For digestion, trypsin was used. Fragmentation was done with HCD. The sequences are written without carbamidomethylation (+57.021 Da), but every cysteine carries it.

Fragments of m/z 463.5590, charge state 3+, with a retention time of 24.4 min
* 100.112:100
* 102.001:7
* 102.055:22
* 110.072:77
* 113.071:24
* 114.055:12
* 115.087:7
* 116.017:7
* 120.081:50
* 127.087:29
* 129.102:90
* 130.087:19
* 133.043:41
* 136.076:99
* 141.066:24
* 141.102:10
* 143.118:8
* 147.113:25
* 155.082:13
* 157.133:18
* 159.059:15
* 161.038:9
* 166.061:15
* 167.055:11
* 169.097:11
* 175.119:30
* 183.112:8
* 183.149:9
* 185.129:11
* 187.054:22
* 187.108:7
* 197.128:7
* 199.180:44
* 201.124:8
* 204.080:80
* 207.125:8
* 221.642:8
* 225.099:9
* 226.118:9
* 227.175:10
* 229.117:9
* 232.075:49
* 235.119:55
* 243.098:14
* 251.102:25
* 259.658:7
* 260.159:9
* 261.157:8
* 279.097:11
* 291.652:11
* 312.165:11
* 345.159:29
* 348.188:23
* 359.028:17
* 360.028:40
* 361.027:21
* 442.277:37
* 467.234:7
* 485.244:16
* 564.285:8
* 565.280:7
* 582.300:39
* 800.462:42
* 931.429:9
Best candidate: CALIDYAPHSNK
Conf.: confident, 99%
Molecular formula: C60H93N17O19S; Calculated monoisotopic mass: 1387.6554 Da; Bonds covered: 8 of 11; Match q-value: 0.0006; Peptide ends: one end was not made by the enzyme; Order not fixed by the main ion series: C1-A2, D5-A7
Fragment assignments:
* 100.112:100 "unassigned"
* 102.001:7 "unassigned"
* 102.055:22 "unassigned"
* 110.072:77 "imm. H"
* 113.071:24 "unassigned"
* 114.055:12 "unassigned"
* 115.087:7 "unassigned"
* 116.017:7 "unassigned"
* 120.081:50 "unassigned"
* 127.087:29 "unassigned"
* 129.102:90 "y1-H2O"
* 130.087:19 "y1-NH3"
* 133.043:41 "a1"
* 136.076:99 "imm. Y"
* 141.066:24 "unassigned"
* 141.102:10 "unassigned"
* 143.118:8 "unassigned"
* 147.113:25 "y1"
* 155.082:13 "unassigned"
* 157.133:18 "unassigned"
* 159.059:15 "unassigned"
* 161.038:9 "unassigned"
* 166.061:15 "unassigned"
* 167.055:11 "unassigned"
* 169.097:11 "unassigned"
* 175.119:30 "unassigned"
* 183.112:8 "unassigned"
* 183.149:9 "unassigned"
* 185.129:11 "unassigned"
* 187.054:22 "unassigned"
* 187.108:7 "unassigned"
* 197.128:7 "unassigned"
* 199.180:44 "unassigned"
* 201.124:8 "unassigned"
* 204.080:80 "a2"
* 207.125:8 "unassigned"
* 221.642:8 "unassigned"
* 225.099:9 "unassigned"
* 226.118:9 "unassigned"
* 227.175:10 "unassigned"
* 229.117:9 "unassigned"
* 232.075:49 "b2"
* 235.119:55 "unassigned"
* 243.098:14 "unassigned"
* 251.102:25 "unassigned"
* 259.658:7 "unassigned"
* 260.159:9 "unassigned"
* 261.157:8 "y2"
* 279.097:11 "unassigned"
* 291.652:11 "y5++"
* 312.165:11 "unassigned"
* 345.159:29 "b3"
* 348.188:23 "y3"
* 359.028:17 "unassigned"
* 360.028:40 "unassigned"
* 361.027:21 "unassigned"
* 442.277:37 "unassigned"
* 467.234:7 "y4-H2O"
* 485.244:16 "y4"
* 564.285:8 "y5-H2O"
* 565.280:7 "unassigned"
* 582.300:39 "y5"
* 800.462:42 "unassigned"
* 931.429:9 "y8"